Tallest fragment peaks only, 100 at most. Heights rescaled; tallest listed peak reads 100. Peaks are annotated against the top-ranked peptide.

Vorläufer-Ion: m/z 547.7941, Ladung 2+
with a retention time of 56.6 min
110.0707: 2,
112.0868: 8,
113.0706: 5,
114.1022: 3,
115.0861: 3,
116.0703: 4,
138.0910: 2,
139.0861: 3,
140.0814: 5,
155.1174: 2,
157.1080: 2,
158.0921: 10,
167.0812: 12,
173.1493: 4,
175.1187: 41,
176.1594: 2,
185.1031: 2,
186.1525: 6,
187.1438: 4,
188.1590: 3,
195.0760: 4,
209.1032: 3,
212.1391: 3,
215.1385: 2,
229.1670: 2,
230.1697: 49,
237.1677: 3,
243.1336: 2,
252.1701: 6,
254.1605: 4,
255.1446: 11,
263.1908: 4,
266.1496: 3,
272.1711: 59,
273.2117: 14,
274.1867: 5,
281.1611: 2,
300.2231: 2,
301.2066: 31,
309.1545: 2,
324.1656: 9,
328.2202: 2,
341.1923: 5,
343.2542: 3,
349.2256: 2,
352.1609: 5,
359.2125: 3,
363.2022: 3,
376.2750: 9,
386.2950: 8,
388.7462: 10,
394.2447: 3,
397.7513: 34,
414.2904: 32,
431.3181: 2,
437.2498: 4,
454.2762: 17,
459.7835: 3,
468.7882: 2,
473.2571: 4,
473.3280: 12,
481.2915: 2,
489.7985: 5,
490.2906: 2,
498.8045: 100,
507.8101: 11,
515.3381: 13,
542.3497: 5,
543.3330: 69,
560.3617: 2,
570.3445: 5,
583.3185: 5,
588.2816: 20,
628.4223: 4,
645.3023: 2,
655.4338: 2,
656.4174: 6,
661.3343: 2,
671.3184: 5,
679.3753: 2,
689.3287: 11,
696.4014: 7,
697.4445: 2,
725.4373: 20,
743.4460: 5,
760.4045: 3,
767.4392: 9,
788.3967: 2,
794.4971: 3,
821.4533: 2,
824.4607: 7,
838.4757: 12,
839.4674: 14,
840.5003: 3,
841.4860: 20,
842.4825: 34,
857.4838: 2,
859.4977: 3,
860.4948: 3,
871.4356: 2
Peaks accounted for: precursor-H3PO4^2+ (498.8045), b3 (543.3330), y2 (272.1711), cleaved tag (230.1697), y1 (175.1187), b2 (414.2904), b1 (301.2066), b5-H3PO4 (725.4373), y4-H3PO4 (454.2762), a1 (273.2117), a3 (515.3381), y2-NH3 (255.1446), y1-NH3 (158.0921), a2 (386.2950), imm(R-NH3) (112.0868), y6-H3PO4 (696.4014), b4 (656.4174), y3-H3PO4 (341.1923), y5-H3PO4 (583.3185), y2-H2O (254.1605), a4 (628.4223), int. LE (243.1336), int. LE-CO (215.1385), y1-H2O (157.1080)
Rank 1: [+229.1629]-ALEIS[+79.9663]PR
Probability correct: 99%
Chemical formula: C42[13C]4H81N11[15N]O16P | Calculated mass: 1093.5736 Da | Explained intensity: 56% | Bonds covered: 6 of 6 | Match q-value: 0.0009 | Protein match: Structure-specific endonuclease subunit SLX4 (SLX4, Q8IY92) | Residues: 1181-1187 | Organism: Homo sapiens | Neutral mass: 1093.574 Da | Residues the ladder does not order: none

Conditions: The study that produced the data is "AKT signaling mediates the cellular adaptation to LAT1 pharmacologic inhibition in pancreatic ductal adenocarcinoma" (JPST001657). The material is from Homo sapiens. The sample was digested using trypsin. Source instrument: Q Exactive.